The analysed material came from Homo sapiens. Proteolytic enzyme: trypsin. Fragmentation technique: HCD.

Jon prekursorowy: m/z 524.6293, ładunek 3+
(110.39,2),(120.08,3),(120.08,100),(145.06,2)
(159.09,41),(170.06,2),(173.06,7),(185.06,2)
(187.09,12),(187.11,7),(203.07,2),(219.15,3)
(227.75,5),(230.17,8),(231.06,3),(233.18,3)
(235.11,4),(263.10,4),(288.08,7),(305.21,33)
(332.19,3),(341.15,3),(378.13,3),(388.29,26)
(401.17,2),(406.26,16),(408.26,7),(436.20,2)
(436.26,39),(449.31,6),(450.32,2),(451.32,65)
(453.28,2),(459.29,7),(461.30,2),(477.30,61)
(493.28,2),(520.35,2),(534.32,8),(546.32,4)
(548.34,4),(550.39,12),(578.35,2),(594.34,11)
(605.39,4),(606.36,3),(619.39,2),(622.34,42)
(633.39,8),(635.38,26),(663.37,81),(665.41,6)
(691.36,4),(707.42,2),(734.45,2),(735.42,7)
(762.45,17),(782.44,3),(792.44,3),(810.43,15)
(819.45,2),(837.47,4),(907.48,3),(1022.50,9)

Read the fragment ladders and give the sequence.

Precursor at m/z 524.6293 and 3+, hence neutral mass 1570.866 Da.

We read the y series from the C-terminus, starting from water plus a proton (19.018):
y1 451.32: +432.30 = K(+304.21)
y2 550.39: +99.07 = V
y3 665.41: +115.02 = D
y5 837.47: +172.06 = a gap that may be D + G (this step gives no order)
Mass difference, last y ion to MH+: 734.40 = an unresolved gap

The b series is read from the N-terminus and starts from a proton (1.007):
b1 436.26: +435.25 = M with the terminal +304.21
b2 622.34: +186.08 = W
b3 735.42: +113.08 = L/I
b4 792.44: +57.02 = G
b5 907.48: +115.04 = D
b6 1022.50: +115.02 = D
From the last b ion to the whole peptide (MH+ - H2O): 531.36 = a gap that may be K(+304.21) + V (this step gives no order)

matched_peptide = (tmtpro)-MWLGDDVK(tmtpro); calculated_mass = 1570.867 Da. These steps cannot tell L from I.

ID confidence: 0.99
Fragment matches:
451.32 → y1
550.39 → y2
665.41 → y3
837.47 → y5
436.26 → b1
622.34 → b2
735.42 → b3
792.44 → b4
907.48 → b5
1022.50 → b6
819.45 → y5-H2O
408.26 → a1
594.34 → a2
707.42 → a3
288.08 → int(GDD)
401.17 → int(LGDD)
159.09 → imm. W
305.21 → intact tag